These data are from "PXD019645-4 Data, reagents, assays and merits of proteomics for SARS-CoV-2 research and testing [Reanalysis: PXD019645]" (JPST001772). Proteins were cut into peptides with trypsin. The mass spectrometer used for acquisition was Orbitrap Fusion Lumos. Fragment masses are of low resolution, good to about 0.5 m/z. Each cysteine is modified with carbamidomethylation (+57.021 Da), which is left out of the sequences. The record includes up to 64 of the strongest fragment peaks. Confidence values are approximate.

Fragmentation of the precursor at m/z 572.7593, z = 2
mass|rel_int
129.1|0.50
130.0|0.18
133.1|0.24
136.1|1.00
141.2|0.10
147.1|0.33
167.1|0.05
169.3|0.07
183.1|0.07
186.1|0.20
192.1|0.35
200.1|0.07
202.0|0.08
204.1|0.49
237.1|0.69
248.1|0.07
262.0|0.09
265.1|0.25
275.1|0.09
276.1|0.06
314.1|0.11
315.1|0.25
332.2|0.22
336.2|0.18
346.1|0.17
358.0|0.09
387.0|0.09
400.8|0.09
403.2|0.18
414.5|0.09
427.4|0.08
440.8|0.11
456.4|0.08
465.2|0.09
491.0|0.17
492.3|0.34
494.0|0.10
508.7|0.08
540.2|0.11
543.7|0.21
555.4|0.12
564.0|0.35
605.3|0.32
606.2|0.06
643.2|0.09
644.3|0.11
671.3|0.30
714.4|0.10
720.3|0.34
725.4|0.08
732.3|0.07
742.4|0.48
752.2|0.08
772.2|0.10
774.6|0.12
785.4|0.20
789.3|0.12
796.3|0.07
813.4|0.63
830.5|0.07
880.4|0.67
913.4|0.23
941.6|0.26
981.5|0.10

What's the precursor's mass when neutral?
With 1.00728 as the proton mass, (m/z − 1.00728) × 2 = 1143.504 Da.

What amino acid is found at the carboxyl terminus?
That is lysine (K).

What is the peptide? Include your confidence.
  YTCDICGKK [98%]

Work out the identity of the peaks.
a2 237.1 | y7 880.4 | y1-H2O 129.1 | precursor-H2O++ 564.0 | y4 492.3 | y6 720.3 | y1 147.1 | y5 605.3 | b2 265.1 | y3 332.2 | y7++ 440.8 | b4 540.2 | y3-H2O 314.1 | y8 981.5 | y2 275.1 | b6-NH3 796.3 | b2-NH3 248.1 | y5 isotope 606.2